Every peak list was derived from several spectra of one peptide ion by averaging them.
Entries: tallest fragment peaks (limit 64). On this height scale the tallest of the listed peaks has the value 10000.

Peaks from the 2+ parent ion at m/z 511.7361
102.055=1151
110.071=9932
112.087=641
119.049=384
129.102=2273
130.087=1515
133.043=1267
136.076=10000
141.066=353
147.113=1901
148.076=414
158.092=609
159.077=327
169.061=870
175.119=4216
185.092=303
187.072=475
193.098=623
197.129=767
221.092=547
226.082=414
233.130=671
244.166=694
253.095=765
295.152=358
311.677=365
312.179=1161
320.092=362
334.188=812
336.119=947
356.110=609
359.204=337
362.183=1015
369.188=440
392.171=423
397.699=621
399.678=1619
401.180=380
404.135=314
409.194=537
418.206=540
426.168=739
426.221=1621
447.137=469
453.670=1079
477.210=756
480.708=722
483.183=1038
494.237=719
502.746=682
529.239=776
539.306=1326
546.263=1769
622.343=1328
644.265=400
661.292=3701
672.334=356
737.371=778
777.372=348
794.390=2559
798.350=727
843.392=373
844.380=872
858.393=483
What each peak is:
| m/z | ion |
|---|---|
| 175.119 | y1 |
| 418.206 | y3 |
| 546.263 | y4 |
| 661.292 | y5 |
| 798.350 | y6 |
| 399.678 | y6++ |
| 362.183 | b3 |
| 477.210 | b4 |
| 158.092 | y1-NH3 |
| 401.180 | y3-NH3 |
| 529.239 | y4-NH3 |
| 644.265 | y5-NH3 |
| 197.129 | a2 |
| 334.188 | a3 |
| 494.237 | internal LHDQ |
| 102.055 | imm(E) |
| 110.071 | imm(H) |
| 112.087 | imm(R-NH3) |
Peptide matches:
#1 Q[Gln->pyro-Glu]LHDQNER, almost certain
Mods: cyclisation to pyroglutamate on Q1 | Elemental formula: C41H63N15O16 | Monoisotopic mass: 1021.4577 Da | Matched intensity: 40% | Species: Escherichia coli

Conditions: Organism: Escherichia coli. The fragments were produced by HCD.